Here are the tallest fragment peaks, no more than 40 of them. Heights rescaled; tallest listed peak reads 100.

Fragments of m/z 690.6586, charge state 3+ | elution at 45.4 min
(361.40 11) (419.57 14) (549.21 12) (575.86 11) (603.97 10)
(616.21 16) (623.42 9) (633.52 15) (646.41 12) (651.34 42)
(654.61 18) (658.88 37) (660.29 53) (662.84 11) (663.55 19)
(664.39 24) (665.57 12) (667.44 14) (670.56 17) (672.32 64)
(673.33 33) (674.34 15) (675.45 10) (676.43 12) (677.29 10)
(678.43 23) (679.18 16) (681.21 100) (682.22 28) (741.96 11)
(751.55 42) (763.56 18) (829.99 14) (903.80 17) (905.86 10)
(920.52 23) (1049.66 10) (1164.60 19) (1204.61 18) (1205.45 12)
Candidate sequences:
  VFDPEC(+57.02)TQQTIYNEVAR 60%
Neutral mass: 2068.954 Da
Peak labels: 660.29 (b11^2), 651.34 (b11-H2O^2), 751.55 (y6), 1204.61 (y10-NH3), 1205.45 (y10-NH3 13C), 741.96 (y12^2 or b12^2), 603.97 (b10^2)

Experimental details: Sampled organism(s): Trypanosoma brucei. Conditions of this sample: material: bloodstream-form cells, affinity-purified protein complexes; extract: tandem affinity purification eluate. Protein cleavage by trypsin. Precursors were fragmented using CID; instrument: LTQ Orbitrap. Fragment tolerance: 0.5 m/z.